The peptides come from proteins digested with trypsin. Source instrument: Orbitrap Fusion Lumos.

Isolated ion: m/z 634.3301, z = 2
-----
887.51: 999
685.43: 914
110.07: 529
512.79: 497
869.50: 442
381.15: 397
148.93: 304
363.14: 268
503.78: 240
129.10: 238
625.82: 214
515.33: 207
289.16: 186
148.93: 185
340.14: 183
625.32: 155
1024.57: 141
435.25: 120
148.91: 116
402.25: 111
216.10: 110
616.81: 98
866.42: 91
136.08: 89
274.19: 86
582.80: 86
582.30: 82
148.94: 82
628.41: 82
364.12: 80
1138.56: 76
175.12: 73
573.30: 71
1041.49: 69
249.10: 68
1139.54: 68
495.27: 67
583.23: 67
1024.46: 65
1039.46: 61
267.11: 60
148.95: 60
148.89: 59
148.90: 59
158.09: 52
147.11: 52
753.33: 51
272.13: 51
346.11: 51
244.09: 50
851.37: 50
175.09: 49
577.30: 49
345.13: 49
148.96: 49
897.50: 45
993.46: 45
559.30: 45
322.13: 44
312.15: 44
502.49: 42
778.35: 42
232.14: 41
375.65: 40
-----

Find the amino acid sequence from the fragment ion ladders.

The precursor ion at m/z 634.3301 carries charge 2+, so its neutral mass is 1266.646 Da.

In the y series, reading runs from the C-terminus and begins at water plus a proton (19.018):
y1 175.12: +156.10 = R
y2 232.14: +57.02 = G
y3 289.16: +57.02 = G
y4 402.25: +113.09 = L/I
y5 515.33: +113.08 = L/I
y6 628.41: +113.08 = L/I
y7 685.43: +57.02 = G
y? 887.51: +202.08 = possibly A + M, or T + T
y? 1024.57: +137.06 = H
Step from the final y ion to the whole peptide (MH+): 243.08 = possibly D + Q, or E + N, or G + W

Beginning at a proton (1.007), read the b ions from the N-terminus:
b2 244.09: +243.08 = possibly D + Q, or E + N, or G + W
b3 381.15: +137.06 = H
b? 583.23: +202.08 = possibly A + M, or T + T
b? 753.33: +170.10 = possibly A + V, or G + L/I
b? 866.42: +113.09 = L/I

Putting the steps together: <gap 243.08>H<gap 202.08>GLLLGGR. This is not a full sequence. Mass does not tell L from I, so L stands for either.

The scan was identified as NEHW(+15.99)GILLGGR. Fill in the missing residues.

243.08: NE, 243.086 by calculation
202.08: W(+15.99), 202.074 by calculation
Its calculated mass is 1266.647 Da, and the precursor gives 1266.646.

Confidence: 0.90
What each peak is: {"110.07": "Imm-H", "158.09": "y1-NH3", "175.12": "y1", "216.10": "a2", "232.14": "y2", "244.09": "b2", "249.10": "int(EH-H2O)", "267.11": "int(EH)", "272.13": "y3-NH3", "289.16": "y3", "312.15": "int(HW(+15.99)-CO)", "340.14": "int(HW(+15.99))", "363.14": "b3-H2O", "364.12": "b3-NH3", "381.15": "b3", "402.25": "y4", "512.79": "y9²⁺", "515.33": "y5", "577.30": "y10²⁺", "583.23": "b4", "625.32": "p-H2O²⁺", "625.82": "p-NH3²⁺", "628.41": "y6", "685.43": "y7", "753.33": "b6", "866.42": "b7", "887.51": "y8", "1024.57": "y9"}